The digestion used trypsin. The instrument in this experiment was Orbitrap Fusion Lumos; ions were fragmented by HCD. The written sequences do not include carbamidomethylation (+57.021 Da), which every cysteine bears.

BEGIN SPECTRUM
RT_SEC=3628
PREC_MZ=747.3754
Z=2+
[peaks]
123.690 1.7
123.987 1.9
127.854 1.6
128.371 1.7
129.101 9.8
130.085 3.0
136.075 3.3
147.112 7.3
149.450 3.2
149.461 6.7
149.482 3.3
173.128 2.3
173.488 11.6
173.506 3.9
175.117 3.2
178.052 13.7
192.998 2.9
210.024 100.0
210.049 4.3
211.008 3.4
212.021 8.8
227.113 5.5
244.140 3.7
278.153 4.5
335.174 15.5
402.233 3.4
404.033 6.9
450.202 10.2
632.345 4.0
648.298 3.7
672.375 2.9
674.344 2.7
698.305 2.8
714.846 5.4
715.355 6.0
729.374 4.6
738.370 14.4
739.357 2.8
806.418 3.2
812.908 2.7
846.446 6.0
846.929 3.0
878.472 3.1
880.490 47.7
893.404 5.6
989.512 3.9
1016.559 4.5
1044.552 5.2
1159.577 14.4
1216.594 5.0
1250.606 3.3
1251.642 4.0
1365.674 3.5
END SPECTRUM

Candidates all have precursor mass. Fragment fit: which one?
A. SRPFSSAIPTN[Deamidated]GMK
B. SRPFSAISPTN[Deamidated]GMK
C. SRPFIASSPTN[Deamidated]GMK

Option C. Series b and y, matched ions: 11 for A, 11 for B and 13 for C.

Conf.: 0.99
Peak identities:
129.101  y1-H2O
130.085  y1-NH3
147.112  y1
227.113  b2-NH3
244.140  b2
278.153  y2
335.174  y3
450.202  y4
648.298  y6
672.375  b6
738.370  precursor-H2O^2+
846.446  b8
893.404  y9
1044.552  b10
1159.577  b11
1216.594  b12
1250.606  y12